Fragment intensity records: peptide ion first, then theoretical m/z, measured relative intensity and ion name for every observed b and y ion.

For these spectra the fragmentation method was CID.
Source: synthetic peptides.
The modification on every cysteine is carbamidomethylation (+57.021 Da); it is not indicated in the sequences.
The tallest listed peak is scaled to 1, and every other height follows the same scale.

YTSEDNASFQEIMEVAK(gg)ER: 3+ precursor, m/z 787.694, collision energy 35
{265.118, 0.05}(b2) {304.162, 0.05}(y2) {358.706, 0.01}(y5^2) {423.227, 0.01}(y6^2) {481.193, 0.02}(b4)
{488.748, 0.05}(y7^2) {545.290, 0.03}(y8^2) {546.299, 0.24}(y3) {596.220, 0.03}(b5) {609.811, 0.02}(y9^2)
{617.337, 0.31}(y4) {673.840, 0.04}(y10^2) {710.263, 0.03}(b6) {716.405, 0.17}(y5) {747.375, 0.06}(y11^2)
{790.891, 0.03}(y12^2) {826.409, 0.08}(y13^2) {845.448, 0.18}(y6) {868.332, 0.03}(b8) {883.431, 0.08}(y14^2)
{940.944, 0.24}(y15^2) {976.488, 0.18}(y7) {1005.465, 0.12}(y16^2) {1015.400, 0.02}(b9) {1029.460, 0.03}(b17^2)
{1048.981, 1.00}(y17^2) {1089.572, 0.04}(y8) {1099.505, 0.08}(y18^2) {1143.459, 0.02}(b10) {1218.615, 0.02}(y9)
{1272.501, 0.06}(b11) {1346.673, 0.01}(y10) {1385.586, 0.03}(b12) {1645.669, 0.01}(b14)

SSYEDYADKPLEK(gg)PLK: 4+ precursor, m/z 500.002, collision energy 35
{147.113, 0.02}(y1) {175.071, 0.05}(b2) {243.482, 0.02}(y5^3) {260.197, 0.01}(y2) {300.197, 0.03}(y4^2)
{356.225, 0.02}(y8^3) {357.250, 0.18}(y3) {394.568, 0.01}(y9^3) {418.247, 0.09}(y10^3) {421.261, 0.01}(y6^2)
{467.177, 0.06}(b4) {469.787, 0.02}(y7^2) {472.601, 0.18}(y11^3) {530.217, 0.02}(b9^2) {533.835, 0.05}(y8^2)
{547.586, 0.08}(b13^3) {553.958, 0.02}(y13^3) {578.743, 0.04}(b10^2) {582.204, 0.15}(b5) {591.348, 0.25}(y9^2)
{599.388, 0.05}(y4) {608.312, 1.00}(y14^3) {617.632, 0.04}(b15^3) {626.867, 0.36}(y10^2) {635.285, 0.03}(b11^2)
{637.323, 0.10}(y15^3) {699.807, 0.03}(b12^2) {708.398, 0.06}(y11^2) {728.430, 0.02}(y5) {745.268, 0.07}(b6)
{765.912, 0.07}(y12^2) {830.433, 0.02}(y13^2) {938.567, 0.01}(y7)

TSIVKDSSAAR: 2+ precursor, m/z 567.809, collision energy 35
{189.087, 0.04}(b2) {246.156, 0.01}(y2) {302.171, 0.29}(b3) {317.193, 0.03}(y3) {322.684, 0.02}(b6^2)
{367.693, 0.13}(y7^2) {401.239, 0.08}(b4) {404.225, 0.08}(y4) {417.227, 0.23}(y8^2) {473.769, 0.55}(y9^2)
{480.753, 0.02}(b10^2) {491.257, 0.46}(y5) {517.285, 0.22}(y10^2) {529.334, 0.05}(b5) {606.284, 0.96}(y6)
{644.361, 0.17}(b6) {731.393, 0.01}(b7) {734.379, 1.00}(y7) {818.425, 0.02}(b8) {833.448, 0.60}(y8)
{889.463, 0.02}(b9) {946.532, 0.07}(y9) {960.500, 0.02}(b10)

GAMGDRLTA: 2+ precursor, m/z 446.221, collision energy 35
{191.103, 0.10}(y2) {260.106, 0.06}(b3) {304.187, 0.02}(y3) {317.128, 0.05}(b4) {351.174, 0.01}(b7^2)
{382.192, 1.00}(y7^2) {401.697, 0.72}(b8^2) {417.711, 0.04}(y8^2) {432.155, 0.04}(b5) {460.288, 0.04}(y4)
{575.315, 0.10}(y5) {588.256, 0.04}(b6) {632.336, 0.48}(y6) {701.340, 0.19}(b7) {763.377, 0.10}(y7)
{802.388, 0.06}(b8)

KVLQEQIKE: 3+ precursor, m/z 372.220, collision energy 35
{148.060, 0.28}(y1) {195.123, 0.05}(y3^2) {228.171, 0.16}(b2) {235.160, 0.33}(b4^2) {259.153, 0.18}(y4^2)
{276.155, 0.35}(y2) {299.682, 0.46}(b5^2) {323.674, 0.22}(y5^2) {341.255, 0.49}(b3) {363.711, 1.00}(b6^2)
{387.703, 0.19}(y6^2) {389.239, 1.00}(y3) {420.253, 0.10}(b7^2) {444.245, 0.22}(y7^2) {469.313, 0.39}(b4)
{484.300, 0.46}(b8^2) {493.779, 0.13}(y8^2) {517.298, 0.49}(y4) {598.356, 0.16}(b5) {646.341, 0.16}(y5)
{726.414, 0.08}(b6) {839.499, 0.16}(b7)

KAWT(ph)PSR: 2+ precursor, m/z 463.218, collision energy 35
{175.119, 0.06}(y1) {200.139, 0.05}(b2) {262.151, 0.02}(y2) {270.613, 0.02}(y4^2) {284.120, 0.01}(b4^2)
{359.204, 1.00}(y3) {363.652, 0.03}(y5^2) {386.219, 0.12}(b3) {399.171, 0.04}(y6^2) {540.218, 0.07}(y4)
{567.233, 0.04}(b4) {664.285, 0.01}(b5) {726.297, 0.16}(y5) {751.317, 0.03}(b6) {797.334, 0.25}(y6)

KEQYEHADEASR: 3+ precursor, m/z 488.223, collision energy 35
{175.119, 0.02}(y1) {258.145, 0.02}(b2) {262.151, 0.04}(y2) {275.137, 0.02}(b4^2) {324.651, 0.02}(y6^2)
{333.188, 0.11}(y3) {386.203, 0.03}(b3) {393.180, 0.22}(y7^2) {408.188, 0.57}(b6^2) {443.706, 0.22}(b7^2)
{457.702, 0.06}(y8^2) {462.231, 0.25}(y4) {501.220, 0.15}(b8^2) {539.233, 0.08}(y9^2) {549.267, 0.03}(b4)
{565.741, 0.08}(b9^2) {577.258, 0.36}(y5) {601.260, 0.09}(b10^2) {603.263, 0.11}(y10^2) {644.776, 0.08}(b11^2)
{648.295, 0.36}(y6) {667.784, 1.00}(y11^2) {678.309, 0.11}(b5) {785.354, 0.04}(y7) {815.368, 0.03}(b6)
{914.396, 0.02}(y8) {1077.460, 0.02}(y9)

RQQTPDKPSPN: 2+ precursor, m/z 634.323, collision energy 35
{230.114, 0.34}(y2) {317.146, 0.04}(y3) {413.226, 0.08}(b3) {414.198, 0.22}(y4) {427.728, 0.01}(b7^2)
{476.254, 0.11}(b8^2) {514.273, 0.41}(b4) {519.770, 0.08}(b9^2) {542.293, 0.32}(y5) {556.273, 0.36}(y10^2)
{568.296, 0.16}(b10^2) {657.320, 0.03}(y6) {726.353, 0.70}(b6) {754.373, 0.14}(y7) {854.448, 1.00}(b7)
{855.421, 0.53}(y8) {951.501, 0.03}(b8) {1038.533, 0.12}(b9) {1111.538, 0.03}(y10)

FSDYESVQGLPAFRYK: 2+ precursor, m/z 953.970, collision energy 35
{350.135, 0.02}(b3) {466.277, 0.04}(y3) {513.198, 0.01}(b4) {613.346, 0.05}(y4) {633.354, 0.03}(y11^2)
{642.241, 0.05}(b5) {684.383, 0.04}(y5) {697.875, 0.02}(y12^2) {729.273, 0.02}(b6) {779.407, 0.36}(y13^2)
{781.436, 1.00}(y6) {799.386, 0.02}(b14^2) {828.341, 0.03}(b7) {836.920, 0.10}(y14^2) {880.918, 0.06}(b15^2)
{894.520, 0.08}(y7) {1013.421, 0.04}(b9) {1079.600, 0.28}(y9) {1126.505, 0.09}(b10) {1178.668, 0.07}(y10)
{1265.700, 0.19}(y11) {1394.743, 0.05}(y12) {1597.765, 0.03}(b14) {1760.828, 0.02}(b15)

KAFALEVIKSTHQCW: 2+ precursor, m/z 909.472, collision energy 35
{347.208, 0.07}(b3) {365.128, 0.09}(y2) {418.245, 0.08}(b4) {493.186, 0.07}(y3) {500.813, 0.01}(b9^2)
{530.256, 0.01}(y8^2) {531.329, 0.20}(b5) {630.245, 0.26}(y4) {644.311, 0.03}(y10^2) {660.372, 0.21}(b6)
{663.382, 0.06}(b12^2) {700.853, 0.02}(y11^2) {727.412, 0.30}(b13^2) {731.293, 0.19}(y5) {736.372, 0.07}(y12^2)
{759.440, 0.44}(b7) {807.427, 1.00}(b14^2) {809.906, 0.16}(y13^2) {818.325, 0.60}(y6) {845.424, 0.36}(y14^2)
{872.524, 0.76}(b8) {946.420, 0.69}(y7) {1000.619, 0.37}(b9) {1059.504, 0.65}(y8) {1087.651, 0.11}(b10)
{1158.572, 0.44}(y9) {1188.699, 0.19}(b11) {1287.615, 0.37}(y10) {1325.758, 0.35}(b12) {1400.699, 0.16}(y11)
{1453.816, 0.21}(b13) {1471.736, 0.09}(y12) {1618.805, 0.03}(y13)

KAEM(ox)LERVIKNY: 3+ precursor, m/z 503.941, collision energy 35
{165.095, 0.04}(b3^2) {182.081, 0.14}(y1) {296.124, 0.11}(y2) {329.182, 0.03}(b3) {396.740, 0.09}(y6^2)
{424.219, 0.06}(y3) {437.726, 0.23}(b7^2) {461.261, 0.04}(y7^2) {476.217, 0.06}(b4) {487.260, 0.13}(b8^2)
{537.303, 0.03}(y4) {543.802, 0.14}(b9^2) {591.321, 0.14}(y9^2) {607.850, 0.36}(b10^2) {636.372, 0.03}(y5)
{655.842, 0.46}(y10^2) {664.871, 0.47}(b11^2) {691.361, 1.00}(y11^2) {718.344, 0.03}(b6) {1086.598, 0.06}(b9)